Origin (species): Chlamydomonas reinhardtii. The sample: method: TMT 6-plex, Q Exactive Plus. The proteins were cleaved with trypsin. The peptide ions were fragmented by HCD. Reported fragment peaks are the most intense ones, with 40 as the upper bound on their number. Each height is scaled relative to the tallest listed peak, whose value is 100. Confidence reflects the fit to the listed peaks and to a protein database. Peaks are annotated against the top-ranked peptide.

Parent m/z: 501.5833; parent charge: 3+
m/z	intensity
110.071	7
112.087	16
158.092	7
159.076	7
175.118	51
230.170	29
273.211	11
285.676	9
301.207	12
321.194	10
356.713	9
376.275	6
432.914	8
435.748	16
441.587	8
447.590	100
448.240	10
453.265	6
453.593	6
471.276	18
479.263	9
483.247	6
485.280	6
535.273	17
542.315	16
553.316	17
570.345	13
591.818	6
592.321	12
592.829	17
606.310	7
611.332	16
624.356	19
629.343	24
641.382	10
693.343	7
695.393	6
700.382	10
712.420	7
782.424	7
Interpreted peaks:
| m/z | ion |
|---|---|
| 175.118 | y1 |
| 301.207 | b1 |
| 448.240 | b2 |
| 535.273 | b3 |
| 606.310 | b4 |
| 693.343 | b5 |
| 158.092 | y1-NH3 |
| 570.345 | y5-H3PO4 |
| 285.676 | y5-H3PO4 2+ |
| 641.382 | y6-H3PO4 |
| 321.194 | y6-H3PO4 2+ |
| 712.420 | y7-H3PO4 |
| 356.713 | y7-H3PO4 2+ |
| 435.748 | y9-H3PO4 2+ |
| 479.263 | y10-H3PO4 2+ |
| 471.276 | b3-CH4SO |
| 542.315 | b4-CH4SO |
| 629.343 | b5-CH4SO |
| 700.382 | b6-CH4SO |
| 273.211 | a1 |
| 112.087 | Imm-R-NH3 |
| 230.170 | intact tag |
Candidates, best first:
* (tmt)-AM(ox)SASAAGS(ph)LRR: almost certain
Theoretical neutral mass: 1501.7275 Da
Precursor error: +0.4 ppm
Intensity explained: 55%
Bond coverage: 6 of 11
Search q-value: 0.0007
Order not fixed by the main ion series: A6-R11